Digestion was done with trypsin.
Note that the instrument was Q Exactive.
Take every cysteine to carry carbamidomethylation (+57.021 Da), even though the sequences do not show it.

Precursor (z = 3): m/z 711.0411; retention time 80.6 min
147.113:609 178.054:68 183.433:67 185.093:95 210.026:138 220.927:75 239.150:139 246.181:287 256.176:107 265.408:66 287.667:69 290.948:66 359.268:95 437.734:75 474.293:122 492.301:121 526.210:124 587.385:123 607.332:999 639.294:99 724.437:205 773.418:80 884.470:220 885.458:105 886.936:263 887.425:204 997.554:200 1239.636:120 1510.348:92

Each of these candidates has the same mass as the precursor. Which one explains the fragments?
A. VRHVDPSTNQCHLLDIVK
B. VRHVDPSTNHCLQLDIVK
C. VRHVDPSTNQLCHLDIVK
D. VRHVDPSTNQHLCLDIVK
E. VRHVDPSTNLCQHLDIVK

C: VRHVDPSTNQLCHLDIVK.

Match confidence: 99%
Fragment assignments: [(147.113, "y1+"), (185.093, "int. PS"), (239.150, "b2-NH3+"), (246.181, "y2+"), (256.176, "b2+"), (359.268, "y3+"), (437.734, "b8-H2O++"), (474.293, "y4+"), (492.301, "b4+"), (526.210, "int. CHLD"), (587.385, "y5+"), (607.332, "b5+"), (724.437, "y6+"), (773.418, "b7-H2O+"), (884.470, "y7+"), (886.936, "b15++"), (997.554, "y8+"), (1239.636, "y10+")]